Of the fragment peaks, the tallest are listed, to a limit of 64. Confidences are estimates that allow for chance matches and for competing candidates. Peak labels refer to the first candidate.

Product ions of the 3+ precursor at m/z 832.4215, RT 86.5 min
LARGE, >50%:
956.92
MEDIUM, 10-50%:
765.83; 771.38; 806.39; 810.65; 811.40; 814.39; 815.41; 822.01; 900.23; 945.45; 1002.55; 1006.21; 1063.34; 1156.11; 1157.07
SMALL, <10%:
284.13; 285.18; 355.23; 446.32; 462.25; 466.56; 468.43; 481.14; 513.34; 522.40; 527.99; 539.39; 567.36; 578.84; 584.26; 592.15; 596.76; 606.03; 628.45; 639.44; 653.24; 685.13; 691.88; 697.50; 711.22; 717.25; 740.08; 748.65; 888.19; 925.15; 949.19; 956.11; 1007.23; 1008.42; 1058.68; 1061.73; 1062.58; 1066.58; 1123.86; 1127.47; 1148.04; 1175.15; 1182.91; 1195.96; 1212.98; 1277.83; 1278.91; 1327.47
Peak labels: 578.84 y9(2+), 628.45 y10(2+) +V, 900.23 y14(2+), 956.92 y15(2+) +I, 1006.21 y16(2+) +V, 1063.34 y17(2+) +N, 1156.11 y18(2+) +W, 771.38 y18(3+), 584.26 b5, 697.50 b6 +I, 811.40 b7 +N, 945.45 b15(2+), 1175.15 b19(2+)
Candidates:
* AIWNVINWENVTERYTAC(cam)KK, 99%
PTMs: carbamidomethylation on C18 | Elemental formula: C112H171N31O32S | Calculated mass: 2494.2427 Da | Backbone bonds with an ion: 10 of 19 | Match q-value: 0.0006

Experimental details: Digested with trypsin. Fragment m/z values are accurate only to about 0.5.